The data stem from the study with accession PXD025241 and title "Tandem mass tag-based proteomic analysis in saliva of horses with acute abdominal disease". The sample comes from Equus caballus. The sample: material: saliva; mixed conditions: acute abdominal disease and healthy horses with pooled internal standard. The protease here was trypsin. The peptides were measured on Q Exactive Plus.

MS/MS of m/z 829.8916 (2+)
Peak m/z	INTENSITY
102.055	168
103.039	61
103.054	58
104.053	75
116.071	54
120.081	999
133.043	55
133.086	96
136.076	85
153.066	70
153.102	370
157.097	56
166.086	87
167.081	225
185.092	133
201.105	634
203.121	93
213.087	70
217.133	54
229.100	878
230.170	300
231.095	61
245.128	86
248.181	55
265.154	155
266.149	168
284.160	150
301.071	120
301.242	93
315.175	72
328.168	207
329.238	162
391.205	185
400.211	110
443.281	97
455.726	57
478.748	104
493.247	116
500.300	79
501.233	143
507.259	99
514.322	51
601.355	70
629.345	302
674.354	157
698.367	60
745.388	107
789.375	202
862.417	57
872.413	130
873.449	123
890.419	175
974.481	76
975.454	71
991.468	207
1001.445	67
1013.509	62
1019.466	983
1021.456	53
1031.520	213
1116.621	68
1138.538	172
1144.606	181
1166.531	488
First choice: [TMT6plex]-VNGEC[Carbamidomethyl]TEFPMVF
Reliability: near certain
PTMs: a TMT 6/10/11-plex tag on the N-terminus and carbamidomethylation on C5; Monoisotopic mass: 1657.7683 Da; Error: +0.2 ppm; Cleavages seen: 10 of 11; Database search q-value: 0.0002; Source protein: Major allergen Equ c 1 (Q95182); Neutral mass: 1657.769 Da; Order not shown by the fragments: P9-M10
What each peak is:
166.086  y1+
265.154  y2+
493.247  y4+
329.238  b1+
443.281  b2+
500.300  b3+
629.345  b4+
789.375  b5+
890.419  b6+
1019.466  b7+
1166.531  b8+
872.413  b6-H2O+
1001.445  b7-H2O+
301.242  a1+
991.468  a7+
1138.538  a8+
328.168  PMV internal
102.055  E immonium
104.053  M immonium
120.081  F immonium
133.043  C(cam) immonium
230.170  tag ion